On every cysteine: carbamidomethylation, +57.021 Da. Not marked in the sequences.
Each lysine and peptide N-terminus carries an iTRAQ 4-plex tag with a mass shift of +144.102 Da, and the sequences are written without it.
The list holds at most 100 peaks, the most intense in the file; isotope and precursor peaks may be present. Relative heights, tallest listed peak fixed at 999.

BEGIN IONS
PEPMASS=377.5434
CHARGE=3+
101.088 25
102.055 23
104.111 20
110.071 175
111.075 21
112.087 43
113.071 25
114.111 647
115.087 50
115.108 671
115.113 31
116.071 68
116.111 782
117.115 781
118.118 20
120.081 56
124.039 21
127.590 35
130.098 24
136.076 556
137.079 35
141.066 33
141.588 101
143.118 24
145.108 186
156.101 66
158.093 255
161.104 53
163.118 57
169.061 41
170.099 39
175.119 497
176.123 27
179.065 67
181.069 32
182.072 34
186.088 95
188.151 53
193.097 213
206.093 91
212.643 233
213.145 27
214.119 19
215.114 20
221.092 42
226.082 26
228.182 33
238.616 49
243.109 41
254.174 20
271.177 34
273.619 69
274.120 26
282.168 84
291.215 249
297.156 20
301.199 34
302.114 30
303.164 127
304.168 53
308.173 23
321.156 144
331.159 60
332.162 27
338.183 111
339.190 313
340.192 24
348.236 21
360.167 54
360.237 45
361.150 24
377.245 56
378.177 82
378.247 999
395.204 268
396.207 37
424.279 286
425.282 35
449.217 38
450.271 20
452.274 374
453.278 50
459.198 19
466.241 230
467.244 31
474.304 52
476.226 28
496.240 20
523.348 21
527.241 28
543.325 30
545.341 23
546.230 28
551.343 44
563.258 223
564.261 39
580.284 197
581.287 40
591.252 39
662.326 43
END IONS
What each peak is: 175.119: y1 +R | 338.183: y2 +Y | 395.204: y3 +G | 466.241: y4 +A | 580.284: y5 +N | 282.168: b1 +H | 141.588: b1(2+) | 339.190: b2 +G | 170.099: b2(2+) | 452.274: b3 +L | 551.343: b4 +V | 158.093: y1-17 | 321.156: y2-17 | 449.217: y4-17 | 563.258: y5-17 | 662.326: y6-17 | 254.174: a1 | 424.279: a3 | 523.348: a4 | 186.088: NA internal | 193.097: GY-28 internal | 214.119: VN internal | 221.092: GY internal | 243.109: NAG internal | 110.071: Imm-H | 112.087: Imm-R-17 | 136.076: Imm-Y | 145.108: cleaved tag | 114.111: reporter ion | 115.108: reporter ion | 115.113: reporter ion | 116.111: reporter ion | 117.115: reporter ion | 111.075: Imm-H M+1 | 118.118: reporter ion M+1 | 137.079: Imm-Y M+1 | 176.123: y1 M+1 | 340.192: b2 M+1 | 396.207: y3 M+1 | 425.282: a3 M+1 | 453.278: b3 M+1 | 467.244: y4 M+1 | 564.261: y5-17 M+1 | 581.287: y5 M+1
Peptide: HGLVNAGYR - very strong, 99%
Molecular formula: C47[13C]3H79N16[15N]O13
Monoisotopic mass: 1129.6114 Da
Matched intensity: 69%
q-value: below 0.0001
Source protein: Sarcosine dehydrogenase, mitochondrial (Sardh, Q99LB7)
Residues: 759-767
Organism: Mus musculus
Measured neutral mass: 1129.608 Da
Order not fixed by the main ion series: none

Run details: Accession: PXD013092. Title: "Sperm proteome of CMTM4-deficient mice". Sample from Mus musculus. The proteins were cleaved with trypsin. Source instrument: Q Exactive.